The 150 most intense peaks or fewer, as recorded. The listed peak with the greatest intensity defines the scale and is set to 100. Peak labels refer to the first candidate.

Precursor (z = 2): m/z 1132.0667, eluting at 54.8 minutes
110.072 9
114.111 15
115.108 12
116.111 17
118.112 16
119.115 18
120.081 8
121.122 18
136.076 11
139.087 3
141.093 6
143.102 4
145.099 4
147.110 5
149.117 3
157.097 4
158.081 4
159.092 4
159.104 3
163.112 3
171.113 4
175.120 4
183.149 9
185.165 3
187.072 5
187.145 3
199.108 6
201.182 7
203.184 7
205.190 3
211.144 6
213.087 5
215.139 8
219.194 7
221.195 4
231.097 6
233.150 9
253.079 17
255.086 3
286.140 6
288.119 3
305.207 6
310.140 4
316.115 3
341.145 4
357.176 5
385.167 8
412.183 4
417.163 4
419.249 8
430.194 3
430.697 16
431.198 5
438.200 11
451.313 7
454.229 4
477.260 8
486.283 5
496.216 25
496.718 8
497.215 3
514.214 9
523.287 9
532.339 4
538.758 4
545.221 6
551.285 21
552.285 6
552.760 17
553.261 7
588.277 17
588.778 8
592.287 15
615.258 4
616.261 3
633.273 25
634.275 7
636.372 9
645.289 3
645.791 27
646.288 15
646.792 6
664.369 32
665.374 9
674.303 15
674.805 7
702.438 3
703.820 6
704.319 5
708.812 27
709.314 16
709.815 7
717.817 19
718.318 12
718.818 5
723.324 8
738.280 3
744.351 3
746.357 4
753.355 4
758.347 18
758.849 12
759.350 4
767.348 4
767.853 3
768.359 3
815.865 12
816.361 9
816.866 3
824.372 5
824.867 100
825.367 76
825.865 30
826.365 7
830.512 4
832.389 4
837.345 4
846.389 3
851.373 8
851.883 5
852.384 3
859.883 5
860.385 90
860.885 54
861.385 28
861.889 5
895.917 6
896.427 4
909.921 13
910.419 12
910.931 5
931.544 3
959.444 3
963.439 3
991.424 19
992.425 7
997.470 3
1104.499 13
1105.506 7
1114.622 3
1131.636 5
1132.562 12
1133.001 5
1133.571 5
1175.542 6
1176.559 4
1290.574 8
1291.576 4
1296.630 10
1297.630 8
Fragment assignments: 233.15 y(2) | 477.26 b(2) | 592.29 b(3) | 723.32 b(4) | 860.39 b(5) | 991.42 b(6) | 1104.50 b(7) | 1175.54 b(8) | 1290.57 b(9) | 645.79 b(9)++ | 674.30 b(10)++ | 717.82 b(11)++ | 767.35 b(12)++ | 824.87 b(13)++ | 909.92 b(15)++ | 959.44 b(16)++ | 215.14 y(2)-H2O | 708.81 b(11)-H2O++ | 758.35 b(12)-H2O++ | 815.87 b(13)-H2O++ | 851.37 b(14)-H2O++ | 832.39 a(5) | 171.11 AV internal | 187.07 AD internal | 286.14 VDA internal | 357.18 IADG internal | 431.20 MIAD internal | 110.07 imm. H | 114.11 tag reporter | 115.11 tag reporter | 116.11 tag reporter | 118.11 tag reporter | 119.12 tag reporter | 121.12 tag reporter | 646.29 b(9)++ 13C | 646.79 b(9)++ 13C2 | 674.81 b(10)++ 13C | 709.31 b(11)-H2O++ 13C | 709.82 b(11)-H2O++ 13C2 | 718.32 b(11)++ 13C | 718.82 b(11)++ 13C2 | 758.85 b(12)-H2O++ 13C | 759.35 b(12)-H2O++ 13C2 | 767.85 b(12)++ 13C | 768.36 b(12)++ 13C2 | 816.36 b(13)-H2O++ 13C | 816.87 b(13)-H2O++ 13C2 | 825.37 b(13)++ 13C | 825.87 b(13)++ 13C2 | 826.37 b(13)++ 13C3 | 861.39 b(5) 13C | 910.42 b(15)++ 13C | 992.43 b(6) 13C | 1105.51 b(7) 13C | 1291.58 b(9) 13C
Peptide: (+304.21)-GDDMHMIADGSVDAVVITL
Confidence: 0.99
Mods: an iTRAQ 8-plex tag on the N-terminus | Calculated monoisotopic mass: 2262.1179 Da | Precursor mass error: +0.4 ppm | Explained intensity: 56% | Backbone bonds with an ion: 15 of 18 | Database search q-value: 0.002 | Residues whose order the peaks leave open: G1-D2, A14-V15, T18-L19

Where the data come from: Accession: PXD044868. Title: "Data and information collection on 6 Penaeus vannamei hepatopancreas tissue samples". Species: Penaeus vannamei. Hepatopancreas protein extraction, iTRAQ labelling of pooled subgroups (3 per group), LC-MS/MS on a Q Exactive HF. Digestion enzyme: trypsin. Data acquired on Q Exactive HF.